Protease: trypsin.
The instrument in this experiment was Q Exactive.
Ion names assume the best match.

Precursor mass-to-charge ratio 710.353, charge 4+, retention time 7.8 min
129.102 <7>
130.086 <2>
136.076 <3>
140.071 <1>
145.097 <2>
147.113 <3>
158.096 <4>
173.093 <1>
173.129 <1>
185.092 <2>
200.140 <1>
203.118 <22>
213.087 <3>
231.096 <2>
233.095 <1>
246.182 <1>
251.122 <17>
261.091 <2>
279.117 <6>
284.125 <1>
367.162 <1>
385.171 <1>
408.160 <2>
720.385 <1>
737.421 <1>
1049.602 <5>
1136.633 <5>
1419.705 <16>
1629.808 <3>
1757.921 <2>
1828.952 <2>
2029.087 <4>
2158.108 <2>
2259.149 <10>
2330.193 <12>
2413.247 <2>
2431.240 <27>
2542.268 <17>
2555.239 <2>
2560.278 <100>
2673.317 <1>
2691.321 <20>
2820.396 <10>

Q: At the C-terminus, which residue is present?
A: K (lysine).

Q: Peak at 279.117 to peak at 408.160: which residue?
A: The gap equals 129.043 and corresponds to glutamate (E), which has a residue mass of 129.043.

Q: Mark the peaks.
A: 147.113 -> y1, 246.182 -> y2, 737.421 -> y6, 1049.602 -> y9, 1136.633 -> y10, 1629.808 -> y14, 1757.921 -> y15, 1828.952 -> y16, 2158.108 -> y19, 2259.149 -> y20, 2330.193 -> y21, 2431.240 -> y22, 2560.278 -> y23, 2691.321 -> y24, 279.117 -> b2, 408.160 -> b3, 129.102 -> y1-H2O, 130.086 -> y1-NH3, 2413.247 -> y22-H2O, 2542.268 -> y23-H2O, 2673.317 -> y24-H2O, 251.122 -> a2, 1419.705 -> precursor(2+), 145.097 -> int TA-CO, 173.093 -> int TA, 185.092 -> int SP, 200.140 -> int AK, 213.087 -> int ET-H2O, 231.096 -> int ET, 233.095 -> int ME-CO, 261.091 -> int ME, 136.076 -> Imm-Y

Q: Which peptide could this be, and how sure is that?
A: FMETATESLAKYNSESPSKQYSLVK
Estimated confidence: 0.99